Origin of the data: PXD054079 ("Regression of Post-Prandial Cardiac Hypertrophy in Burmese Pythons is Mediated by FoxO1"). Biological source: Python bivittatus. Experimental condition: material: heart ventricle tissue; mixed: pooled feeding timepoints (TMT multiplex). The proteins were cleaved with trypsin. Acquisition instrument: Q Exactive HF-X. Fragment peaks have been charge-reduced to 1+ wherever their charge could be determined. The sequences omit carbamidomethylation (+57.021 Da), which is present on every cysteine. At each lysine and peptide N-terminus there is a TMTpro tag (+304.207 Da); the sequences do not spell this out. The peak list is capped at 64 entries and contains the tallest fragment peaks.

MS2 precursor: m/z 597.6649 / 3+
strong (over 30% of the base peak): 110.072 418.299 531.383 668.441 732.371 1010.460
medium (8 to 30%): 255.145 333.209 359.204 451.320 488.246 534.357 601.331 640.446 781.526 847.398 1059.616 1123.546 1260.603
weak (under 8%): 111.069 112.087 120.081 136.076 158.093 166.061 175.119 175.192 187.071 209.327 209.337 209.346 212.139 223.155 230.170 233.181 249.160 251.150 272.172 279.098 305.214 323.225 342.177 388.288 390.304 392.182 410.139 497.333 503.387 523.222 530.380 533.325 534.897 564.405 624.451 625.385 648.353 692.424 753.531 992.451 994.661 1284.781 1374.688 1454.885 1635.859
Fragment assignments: y1 at 175.119; y2 at 272.172; y3 at 359.204; y4 at 488.246; y5 at 601.331; y6 at 732.371; y7 at 847.398; y8 at 1010.460; y9 at 1123.546; y10 at 1260.603; b1 at 418.299; b2 at 531.383; b3 at 668.441; b4 at 781.526; b6 at 1059.616; y1-NH3 at 158.093; y2-NH3 at 255.145; y3-NH3 at 342.177; y8-H2O at 992.451; a1 at 390.304; a2 at 503.387; a3 at 640.446; a4 at 753.531; int. IH-CO at 223.155; int. IH at 251.150; int. YD at 279.098; int. LYD at 392.182; int. YDM at 410.139; int. LYDM at 523.222; imm H at 110.072; imm R-NH3 at 112.087; imm Y at 136.076; cleaved tag at 305.214
Suggested sequence: LIHLYDMLESPR (0.99)
Modifications: only the fixed ones
Chemical formula: C75[13C]7H132N18[15N]2O22S
Precursor mass error: +0.4 ppm
Explained intensity: 84%
Cleavages seen: 11 of 11
From protein: L-amino-acid oxidase (PAOX, A0A9F2QYX1)
Protein positions: 481-492
Organism: Python bivittatus